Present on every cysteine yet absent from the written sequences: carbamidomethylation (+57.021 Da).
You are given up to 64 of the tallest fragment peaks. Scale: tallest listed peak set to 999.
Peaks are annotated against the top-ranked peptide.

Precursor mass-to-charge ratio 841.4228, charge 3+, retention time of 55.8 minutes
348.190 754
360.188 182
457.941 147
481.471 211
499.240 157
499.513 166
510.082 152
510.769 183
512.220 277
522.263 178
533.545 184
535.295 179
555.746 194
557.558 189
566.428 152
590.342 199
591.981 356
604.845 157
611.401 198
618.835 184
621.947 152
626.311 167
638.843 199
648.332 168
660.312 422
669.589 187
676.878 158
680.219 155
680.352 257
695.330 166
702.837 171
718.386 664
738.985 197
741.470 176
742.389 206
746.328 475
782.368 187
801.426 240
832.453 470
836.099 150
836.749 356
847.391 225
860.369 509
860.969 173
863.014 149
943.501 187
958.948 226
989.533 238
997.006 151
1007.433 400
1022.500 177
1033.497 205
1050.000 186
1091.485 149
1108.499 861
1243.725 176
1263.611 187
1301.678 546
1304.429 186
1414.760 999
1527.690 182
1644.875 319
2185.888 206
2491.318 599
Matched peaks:
746.328,y6
860.369,y7
1007.433,y8
1108.499,y9
782.368,y13 2+
348.190,b3
718.386,b6
1301.678,b11
1414.760,b12
1091.485,y9-NH3
958.948,y16-NH3 2+
1022.500,y17-H2O 2+
1644.875,b14-H2O
Proposed sequence: IYAIQELQLDNITFNSFDYSK, 90%
Modifications: none; Mass error: +3.5 ppm; Explained intensity: 37%; Backbone bonds with an ion: 8 of 20; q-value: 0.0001; Protein match: Putative auto-transporter adhesin, head GIN domain (SAMN05444388_103180, A0A1M5KRB3); Precursor neutral mass: 2521.247 Da; Order not shown by the fragments: I1-A3, I4-E6, L7-Q8, L9-N11, S16-K21

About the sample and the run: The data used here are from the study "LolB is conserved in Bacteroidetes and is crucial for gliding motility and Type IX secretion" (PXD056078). Species: Flavobacterium johnsoniae. For digestion, trypsin was used. The instrument in this experiment was timsTOF Pro.